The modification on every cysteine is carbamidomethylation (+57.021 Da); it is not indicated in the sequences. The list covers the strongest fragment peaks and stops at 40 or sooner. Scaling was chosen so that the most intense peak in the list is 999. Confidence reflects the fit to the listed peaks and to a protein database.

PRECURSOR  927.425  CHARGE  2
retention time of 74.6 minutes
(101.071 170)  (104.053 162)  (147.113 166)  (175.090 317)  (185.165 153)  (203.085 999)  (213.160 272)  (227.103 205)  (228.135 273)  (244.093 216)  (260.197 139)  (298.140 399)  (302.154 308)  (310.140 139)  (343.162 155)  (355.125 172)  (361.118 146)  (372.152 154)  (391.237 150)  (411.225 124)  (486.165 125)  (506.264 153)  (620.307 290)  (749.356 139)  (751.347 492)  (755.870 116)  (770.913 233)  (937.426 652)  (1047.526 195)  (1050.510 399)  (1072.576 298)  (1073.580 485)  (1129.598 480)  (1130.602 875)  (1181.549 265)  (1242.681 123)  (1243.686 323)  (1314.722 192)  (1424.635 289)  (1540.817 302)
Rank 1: MAVQDQMLWMNDMLK
Confidence: firm, 99%
Lower-ranked matches: none close
PTMs: none
Molecular formula: C79H128N20O23S4
Theoretical neutral mass: 1852.8344 Da
Explained intensity: 52%
Backbone bonds with an ion: 12 of 14
Protein: Spectrin beta chain (LOC116290061, A0A6P8HCV3)
Interpreted peaks:
(101.071 170)(imm. Q)  (104.053 162)(imm. M)  (147.113 166)(y1)  (175.090 317)(a2)  (185.165 153)(n/a)  (203.085 999)(b2)  (213.160 272)(n/a)  (227.103 205)(n/a)  (228.135 273)(int. VQ)  (244.093 216)(int. QD)  (260.197 139)(y2)  (298.140 399)(n/a)  (302.154 308)(b3)  (310.140 139)(n/a)  (343.162 155)(int. VQD)  (355.125 172)(n/a)  (361.118 146)(int. MND)  (372.152 154)(int. QDQ)  (391.237 150)(y3)  (411.225 124)(n/a)  (486.165 125)(n/a)  (506.264 153)(y4)  (620.307 290)(y5)  (749.356 139)(n/a)  (751.347 492)(y6)  (755.870 116)(n/a)  (770.913 233)(n/a)  (937.426 652)(y7)  (1047.526 195)(n/a)  (1050.510 399)(y8)  (1072.576 298)(n/a)  (1073.580 485)(n/a)  (1129.598 480)(n/a)  (1130.602 875)(n/a)  (1181.549 265)(y9)  (1242.681 123)(n/a)  (1243.686 323)(n/a)  (1314.722 192)(n/a)  (1424.635 289)(y11)  (1540.817 302)(n/a)

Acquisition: The analysed material came from Actinia fragacea. The sample: extract: SDT buffer protein extract, trypsin digest. The protein sample was treated with trypsin for digestion. Recorded with HCD fragmentation (instrument: Q Exactive HF).